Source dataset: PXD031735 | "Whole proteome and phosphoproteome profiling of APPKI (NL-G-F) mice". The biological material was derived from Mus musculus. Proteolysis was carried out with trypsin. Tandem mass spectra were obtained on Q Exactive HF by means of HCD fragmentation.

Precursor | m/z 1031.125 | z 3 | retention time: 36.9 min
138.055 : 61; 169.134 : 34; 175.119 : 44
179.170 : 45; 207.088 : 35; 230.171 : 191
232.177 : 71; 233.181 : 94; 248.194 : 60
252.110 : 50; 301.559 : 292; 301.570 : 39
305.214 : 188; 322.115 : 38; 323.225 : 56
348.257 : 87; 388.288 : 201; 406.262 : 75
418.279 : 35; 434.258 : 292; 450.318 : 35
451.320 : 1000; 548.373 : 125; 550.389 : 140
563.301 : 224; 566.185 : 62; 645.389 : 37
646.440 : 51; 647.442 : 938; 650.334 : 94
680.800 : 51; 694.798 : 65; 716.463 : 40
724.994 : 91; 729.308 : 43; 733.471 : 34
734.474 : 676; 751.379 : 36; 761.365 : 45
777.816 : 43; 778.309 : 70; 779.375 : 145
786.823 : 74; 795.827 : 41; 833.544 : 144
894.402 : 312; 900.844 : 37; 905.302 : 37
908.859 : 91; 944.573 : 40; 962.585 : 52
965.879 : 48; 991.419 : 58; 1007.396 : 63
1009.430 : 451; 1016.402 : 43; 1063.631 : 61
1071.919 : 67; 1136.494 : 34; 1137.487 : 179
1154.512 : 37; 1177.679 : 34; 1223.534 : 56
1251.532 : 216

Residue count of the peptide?
Residues: 21.

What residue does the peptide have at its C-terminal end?
Lysine, K.

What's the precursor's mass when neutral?
3090.353 Da, the result of (m/z minus 1.00728) times 3.

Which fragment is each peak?
internal-NH = 252.110 | intact tag = 305.214 | a1 = 406.262 | b1 = 434.258 | y1 = 451.320 | y2 = 550.389 | b2 = 563.301 | y3 = 647.442 | b3 = 650.334 | b9++ = 694.798 | y4-H2O = 716.463 | b10-H3PO4++ = 729.308 | y4 = 734.474 | a4 = 751.379 | b4-H2O = 761.365 | b4 = 779.375 | b11-H3PO4++ = 786.823 | y5 = 833.544 | b5 = 894.402 | b13-H3PO4++ = 908.859 | y6-H2O = 944.573 | y6 = 962.585 | b14-H3PO4++ = 965.879 | b6-H2O = 991.419 | b6 = 1009.430 | b15-H3PO4++ = 1016.402 | y7 = 1063.631 | b7 = 1137.487 | y8 = 1177.679 | a8 = 1223.534 | b8 = 1251.532

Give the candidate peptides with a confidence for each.
(+304.21)-EESEDDQNHS(+79.97)DEDNTEVSPVK(+304.21)
ID confidence: 99%
Not ruled out: n/a

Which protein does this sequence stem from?
Ras-specific guanine nucleotide-releasing factor 1 (Rasgrf1, P27671), residues 828 to 848.

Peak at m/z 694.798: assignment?
That peak, m/z 694.798, is b9++: the first 9 residues (EESEDDQNH), charge 2+.